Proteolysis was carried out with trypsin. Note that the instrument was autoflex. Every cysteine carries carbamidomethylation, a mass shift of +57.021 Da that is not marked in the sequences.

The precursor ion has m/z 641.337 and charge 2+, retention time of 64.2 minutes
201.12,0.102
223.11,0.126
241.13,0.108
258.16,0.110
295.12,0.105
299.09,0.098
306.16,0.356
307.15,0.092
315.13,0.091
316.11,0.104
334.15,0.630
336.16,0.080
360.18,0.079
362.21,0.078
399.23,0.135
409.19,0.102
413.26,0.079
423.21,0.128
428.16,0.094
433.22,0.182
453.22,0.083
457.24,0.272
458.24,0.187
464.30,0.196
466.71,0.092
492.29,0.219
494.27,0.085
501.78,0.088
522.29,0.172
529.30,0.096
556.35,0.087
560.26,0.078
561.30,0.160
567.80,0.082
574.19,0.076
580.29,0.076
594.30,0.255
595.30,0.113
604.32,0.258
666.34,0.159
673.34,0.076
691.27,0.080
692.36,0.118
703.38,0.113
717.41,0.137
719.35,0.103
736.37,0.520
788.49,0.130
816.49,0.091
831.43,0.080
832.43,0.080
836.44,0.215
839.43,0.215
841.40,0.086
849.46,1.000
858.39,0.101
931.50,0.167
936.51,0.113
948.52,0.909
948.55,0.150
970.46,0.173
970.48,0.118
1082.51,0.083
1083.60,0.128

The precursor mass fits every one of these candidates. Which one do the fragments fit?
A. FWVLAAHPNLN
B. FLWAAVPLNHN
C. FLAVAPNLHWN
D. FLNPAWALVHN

Option A, FWVLAAHPNLN. b and y ions matched in the spectrum: 8 for A, 2 for B, 1 for C and 1 for D.

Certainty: 99%
Peak labels: a2 = 306.16 | b2 = 334.15 | y7-17(2+) = 360.18 | b3 = 433.22 | y4 = 457.24 | y10(2+) = 567.80 | y5 = 594.30 | y7-17 = 719.35 | y7 = 736.37 | y8-17 = 832.43 | y8 = 849.46 | y9-17 = 931.50 | y9 = 948.52